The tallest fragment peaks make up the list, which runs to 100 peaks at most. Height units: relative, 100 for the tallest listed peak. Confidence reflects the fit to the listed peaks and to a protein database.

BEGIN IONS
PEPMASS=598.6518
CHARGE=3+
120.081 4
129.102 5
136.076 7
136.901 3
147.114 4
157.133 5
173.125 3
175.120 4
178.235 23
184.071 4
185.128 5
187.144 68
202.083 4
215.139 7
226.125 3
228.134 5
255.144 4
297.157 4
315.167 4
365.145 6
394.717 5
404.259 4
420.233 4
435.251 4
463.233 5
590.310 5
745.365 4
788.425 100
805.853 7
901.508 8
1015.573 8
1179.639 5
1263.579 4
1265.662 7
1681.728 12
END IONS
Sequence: TINSISYNLPATDTKR, probability 90%
Chemical formula: C77H128N22O27
Share of listed intensity explained: 67%
Bonds covered: 6 of 15
From protein: Retinal-specific ATP-binding cassette transporter-like isoform X1 (LOC113505221, A0A7E5WS46)
Species: Trichoplusia ni
Neutral mass: 1792.934 Da
Assignments:
788.425 y7
187.144 a2
901.508 y8
136.076 imm Y
215.139 b2
1265.662 y11
365.145 internal-SYN
394.717 y7++
228.134 internal-IN
297.157 internal-INS-H2O
175.120 y1
315.167 internal-INS
404.259 y3
202.083 internal-NS
184.071 internal-NS-H2O

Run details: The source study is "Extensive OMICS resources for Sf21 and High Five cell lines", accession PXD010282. The study's record names Spodoptera frugiperda and Trichoplusia ni. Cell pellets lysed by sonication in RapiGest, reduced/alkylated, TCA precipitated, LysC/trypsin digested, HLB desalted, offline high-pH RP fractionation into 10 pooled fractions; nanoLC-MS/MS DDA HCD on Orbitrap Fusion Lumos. Sample details: strain: High Five; material: cells; extract: tryptic peptides, high pH reversed-phase prefractionated; method: MaxQuant Andromeda peak list, HCD FTMS. Proteins were subjected to digestion with trypsin. Fragments with a clear isotope pattern were recalculated as singly charged ions.